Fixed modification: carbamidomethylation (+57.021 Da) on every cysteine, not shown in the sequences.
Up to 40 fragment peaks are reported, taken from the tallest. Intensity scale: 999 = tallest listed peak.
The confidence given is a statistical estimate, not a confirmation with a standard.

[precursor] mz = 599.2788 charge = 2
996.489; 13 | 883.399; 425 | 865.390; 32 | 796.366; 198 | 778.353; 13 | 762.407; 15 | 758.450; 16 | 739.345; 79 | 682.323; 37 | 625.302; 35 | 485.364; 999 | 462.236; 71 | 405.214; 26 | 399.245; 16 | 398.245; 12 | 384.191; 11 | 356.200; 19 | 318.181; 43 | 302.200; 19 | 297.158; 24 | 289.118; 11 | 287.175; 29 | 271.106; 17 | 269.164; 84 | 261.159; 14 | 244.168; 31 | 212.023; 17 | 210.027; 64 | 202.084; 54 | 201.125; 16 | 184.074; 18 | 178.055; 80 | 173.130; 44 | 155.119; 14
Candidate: GGSISGGGYGSGGGK [99%]
Precursor error: +0.7 ppm
Intensity explained: 44%
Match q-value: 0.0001
Protein's organism: Homo sapiens
Precursor neutral mass: 1196.543 Da
Order not fixed by the main ion series: G1-S3, G13-K15
Peak assignments: 261.159 y3, 318.181 y4, 405.214 y5, 462.236 y6, 625.302 y7, 682.323 y8, 739.345 y9, 796.366 y10, 883.399 y11, 996.489 y12, 202.084 b3, 778.353 y10-H2O, 865.390 y11-H2O, 184.074 b3-H2O, 297.158 b4-H2O, 384.191 b5-H2O, 173.130 int SI-CO, 201.125 int SI

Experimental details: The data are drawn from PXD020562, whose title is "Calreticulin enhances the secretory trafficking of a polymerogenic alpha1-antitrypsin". Sample organism: Homo sapiens. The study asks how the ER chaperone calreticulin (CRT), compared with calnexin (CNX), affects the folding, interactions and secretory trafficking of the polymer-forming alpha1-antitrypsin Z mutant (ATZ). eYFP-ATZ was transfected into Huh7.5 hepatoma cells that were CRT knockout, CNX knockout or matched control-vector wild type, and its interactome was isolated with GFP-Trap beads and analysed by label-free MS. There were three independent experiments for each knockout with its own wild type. Conditions of this sample: strain: Huh7.5; material: hepatoma cells; treatment: transfected with eYFP-ATZ; extract: GFP-Trap pull-down of eYFP-ATZ. The protein sample was treated with trypsin for digestion. The data were collected using HCD fragmentation.